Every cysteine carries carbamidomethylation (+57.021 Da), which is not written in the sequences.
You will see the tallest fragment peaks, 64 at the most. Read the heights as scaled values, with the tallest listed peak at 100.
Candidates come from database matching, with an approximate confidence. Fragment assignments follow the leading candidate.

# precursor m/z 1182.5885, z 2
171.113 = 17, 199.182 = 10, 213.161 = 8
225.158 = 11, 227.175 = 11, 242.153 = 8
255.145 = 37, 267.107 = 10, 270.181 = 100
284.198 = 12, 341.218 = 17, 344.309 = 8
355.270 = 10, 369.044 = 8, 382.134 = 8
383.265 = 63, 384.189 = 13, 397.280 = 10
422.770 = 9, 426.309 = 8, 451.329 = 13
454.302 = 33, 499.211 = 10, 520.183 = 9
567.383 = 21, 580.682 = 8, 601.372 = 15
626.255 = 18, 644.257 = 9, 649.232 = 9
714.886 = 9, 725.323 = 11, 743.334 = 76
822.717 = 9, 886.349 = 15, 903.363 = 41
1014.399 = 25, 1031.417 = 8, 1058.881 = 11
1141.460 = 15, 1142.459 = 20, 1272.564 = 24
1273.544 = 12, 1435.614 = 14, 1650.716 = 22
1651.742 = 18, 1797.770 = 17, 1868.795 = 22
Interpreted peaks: b2 at 171.113, int(LV) at 213.161, int(LI) at 227.175, y2 at 255.145, int(EH) at 267.107, b3 at 270.181, a4 at 355.270, int(DEH) at 382.134, b4 at 383.265, y3 at 384.189, int(VLIA) at 397.280, y4 at 499.211, int(CPFD) at 520.183, b6 at 567.383, int(PFDEH) at 626.255, y6-H2O at 725.323, y6 at 743.334, y7 at 903.363, y8-NH3 at 1014.399, y8 at 1031.417, y9-H2O at 1141.460, y9-NH3 at 1142.459, y10 at 1272.564, y11 at 1435.614, y13 at 1650.716, y14 at 1797.770, y15 at 1868.795
Rank 1: GLVLIAFSQYLQQCPFDEHV - 0.99
Theoretical neutral mass: 2363.1620 Da
Error: +0.2 ppm
Matched intensity: 72%
Backbone bonds with an ion: 14 of 19
Organism: Bos taurus
Measured neutral mass: 2363.162 Da
Termini: one end was not made by the enzyme

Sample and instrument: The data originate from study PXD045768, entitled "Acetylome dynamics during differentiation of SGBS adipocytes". The origin of the sample is Homo sapiens. Sample conditions: strain: SGBS; material: differentiating adipocytes (cells); treatment: adipogenic differentiation; extract: acetyl-lysine immunoaffinity enriched peptides. Proteolysis: trypsin. Mass spectrometer used: Q Exactive HF.